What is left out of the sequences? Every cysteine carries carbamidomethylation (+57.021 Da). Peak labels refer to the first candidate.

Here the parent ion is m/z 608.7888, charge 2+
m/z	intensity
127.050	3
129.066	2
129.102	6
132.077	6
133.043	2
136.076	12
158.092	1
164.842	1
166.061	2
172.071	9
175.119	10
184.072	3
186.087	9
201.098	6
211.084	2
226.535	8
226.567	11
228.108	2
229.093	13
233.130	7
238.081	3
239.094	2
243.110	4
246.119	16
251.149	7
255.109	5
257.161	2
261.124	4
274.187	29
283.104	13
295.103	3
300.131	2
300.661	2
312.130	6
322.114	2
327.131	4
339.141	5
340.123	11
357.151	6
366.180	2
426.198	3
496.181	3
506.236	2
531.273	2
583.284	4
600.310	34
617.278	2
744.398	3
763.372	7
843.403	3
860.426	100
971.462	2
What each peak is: y1 (175.12), y2 (274.19), y5 (600.31), y6 (763.37), y7 (860.43), b3 (172.07), b4 (229.09), b5 (357.15), y1-NH3 (158.09), y2-NH3 (257.16), y5-NH3 (583.28), y7-NH3 (843.40), y8-NH3 (971.46), b4-H2O (211.08), b5-H2O (339.14), b5-NH3 (340.12), a4 (201.10), int(GQ) (186.09), int(PY-CO) (233.13), int(GGQ) (243.11), int(PY) (261.12), int(GGGQ) (300.13), int(PND) (327.13), int(PNDV) (426.20), imm(Y) (136.08)
Plausible peptides:
- GGGGQPYPNDVR [99%]
PTMs: none
Calculated mass: 1215.5632 Da
Mass error: -0.2 ppm
Cleavages seen: 7 of 11
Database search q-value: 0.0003
Protein: 4Fe-4S dicluster domain-containing protein (CBS1_01710, A0ABX5QQC3)
Neutral mass: 1215.563 Da
Residues whose order the peaks leave open: P8-D10

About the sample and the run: The sample originates from Fervidobacterium changbaicum. Recorded for this sample: strain: CBS-1; genome: CP026721. Proteolytic enzyme: trypsin. Data were collected on Orbitrap Exploris 480.